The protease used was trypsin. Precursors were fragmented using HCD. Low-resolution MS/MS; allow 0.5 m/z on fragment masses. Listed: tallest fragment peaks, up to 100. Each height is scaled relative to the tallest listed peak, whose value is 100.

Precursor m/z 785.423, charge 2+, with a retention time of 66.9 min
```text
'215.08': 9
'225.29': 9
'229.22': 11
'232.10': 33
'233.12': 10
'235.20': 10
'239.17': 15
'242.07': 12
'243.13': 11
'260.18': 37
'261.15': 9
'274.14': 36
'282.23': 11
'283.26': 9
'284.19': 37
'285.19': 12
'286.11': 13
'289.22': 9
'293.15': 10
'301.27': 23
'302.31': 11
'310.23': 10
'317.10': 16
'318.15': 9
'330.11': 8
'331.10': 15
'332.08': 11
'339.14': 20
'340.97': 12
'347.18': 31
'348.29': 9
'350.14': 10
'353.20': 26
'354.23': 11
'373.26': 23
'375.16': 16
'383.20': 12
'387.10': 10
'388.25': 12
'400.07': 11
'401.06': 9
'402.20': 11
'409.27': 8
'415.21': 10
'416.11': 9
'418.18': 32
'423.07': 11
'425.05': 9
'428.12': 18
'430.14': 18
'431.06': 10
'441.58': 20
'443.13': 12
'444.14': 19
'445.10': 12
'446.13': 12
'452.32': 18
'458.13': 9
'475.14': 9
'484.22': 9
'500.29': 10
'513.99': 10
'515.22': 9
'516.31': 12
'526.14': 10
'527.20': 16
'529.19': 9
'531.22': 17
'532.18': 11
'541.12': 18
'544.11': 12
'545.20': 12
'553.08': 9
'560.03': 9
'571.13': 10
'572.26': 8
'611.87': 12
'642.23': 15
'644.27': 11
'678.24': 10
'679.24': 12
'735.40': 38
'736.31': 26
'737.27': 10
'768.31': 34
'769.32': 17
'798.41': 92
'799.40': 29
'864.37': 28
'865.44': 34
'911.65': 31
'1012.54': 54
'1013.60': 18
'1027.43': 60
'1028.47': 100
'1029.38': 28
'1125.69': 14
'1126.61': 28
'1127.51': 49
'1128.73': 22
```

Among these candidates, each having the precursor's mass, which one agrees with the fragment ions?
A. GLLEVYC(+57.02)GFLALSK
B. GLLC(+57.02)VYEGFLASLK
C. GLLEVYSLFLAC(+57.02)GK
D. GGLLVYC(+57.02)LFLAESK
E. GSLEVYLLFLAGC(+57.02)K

Answer: B
In terms of matched b and y ions, the counts are 7 for A, 13 for B, 2 for C, 2 for D and 1 for E.

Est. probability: 99%
Assignments: 1027.43 y(9) | 735.40 y(7) | 260.18 y(2) | 284.19 b(3) | 418.18 y(4) | 347.18 y(3) | 1126.61 y(10) | 444.14 b(4) | 531.22 y(5) | 678.24 y(6) or a(6) | 330.11 y(3)-17